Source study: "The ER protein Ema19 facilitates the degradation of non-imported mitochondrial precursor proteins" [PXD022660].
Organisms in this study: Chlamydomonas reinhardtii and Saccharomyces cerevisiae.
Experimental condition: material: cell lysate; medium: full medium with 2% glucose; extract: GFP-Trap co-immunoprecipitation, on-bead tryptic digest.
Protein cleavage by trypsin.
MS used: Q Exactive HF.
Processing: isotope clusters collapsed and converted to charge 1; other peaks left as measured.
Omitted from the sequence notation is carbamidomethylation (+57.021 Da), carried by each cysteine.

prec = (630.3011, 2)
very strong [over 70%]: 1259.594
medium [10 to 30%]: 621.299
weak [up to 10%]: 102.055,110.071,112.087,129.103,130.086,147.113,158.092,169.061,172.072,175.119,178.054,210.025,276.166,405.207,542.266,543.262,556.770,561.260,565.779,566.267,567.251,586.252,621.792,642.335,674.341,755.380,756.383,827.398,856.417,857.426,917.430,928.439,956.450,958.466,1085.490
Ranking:
- EGRNELQEER (confident, 99%)
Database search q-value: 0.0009; Protein's organism: Saccharomyces cerevisiae; Precursor neutral mass: 1258.588 Da; Order not fixed by the main ion series: G2-R3, N4-E5
Explained peaks: 102.055 (a1), 112.087 (imm. R-17), 158.092 (y1-17), 169.061 (b2-18), 175.119 (y1), 543.262 (y4-18), 556.770 (y9-18^2), 561.260 (y4), 565.779 (y9^2), 586.252 (b5), 621.299 (precursor-18^2), 621.792 (precursor-17^2), 674.341 (y5), 827.398 (b7), 917.430 (y7), 956.450 (b8), 1085.490 (b9), 1259.594 (precursor)